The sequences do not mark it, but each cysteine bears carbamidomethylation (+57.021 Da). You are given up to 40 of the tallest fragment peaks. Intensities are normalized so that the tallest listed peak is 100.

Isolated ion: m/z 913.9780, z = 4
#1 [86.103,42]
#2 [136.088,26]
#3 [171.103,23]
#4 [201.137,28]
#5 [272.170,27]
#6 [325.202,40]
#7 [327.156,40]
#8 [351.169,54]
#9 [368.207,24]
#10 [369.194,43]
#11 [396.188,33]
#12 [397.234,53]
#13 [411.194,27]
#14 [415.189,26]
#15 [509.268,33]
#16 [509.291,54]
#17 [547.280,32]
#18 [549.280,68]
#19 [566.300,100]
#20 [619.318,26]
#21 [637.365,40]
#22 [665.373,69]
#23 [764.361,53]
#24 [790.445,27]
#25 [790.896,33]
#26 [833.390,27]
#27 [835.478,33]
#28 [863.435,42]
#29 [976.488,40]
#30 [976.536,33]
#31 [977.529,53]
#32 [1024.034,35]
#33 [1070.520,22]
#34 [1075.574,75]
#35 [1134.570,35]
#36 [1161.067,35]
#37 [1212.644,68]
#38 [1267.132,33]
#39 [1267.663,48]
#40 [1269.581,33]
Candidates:
- (pyro)-QLGNLGVLGITAPVQYGGSGLGYLEHVLVMEEISR: 90%
Formula: C164H262N42O50S; Monoisotopic mass: 3651.8971 Da; Precursor error: -3.9 ppm; Matched intensity: 35%; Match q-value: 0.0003; Taxon: Homo sapiens; Observed mass: 3651.883 Da
Assigned peaks:
764.36: y6
863.44: y7
1075.57: y9
1212.64: y10
1267.13: y23^2
396.19: b4
509.27: b5
566.30: b6
665.37: b7
835.48: b9
637.37: a7

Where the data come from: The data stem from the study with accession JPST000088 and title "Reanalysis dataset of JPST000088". The sample analysed here came from Homo sapiens. Digest: trypsin. Mass spectrometer used: TripleTOF 5600.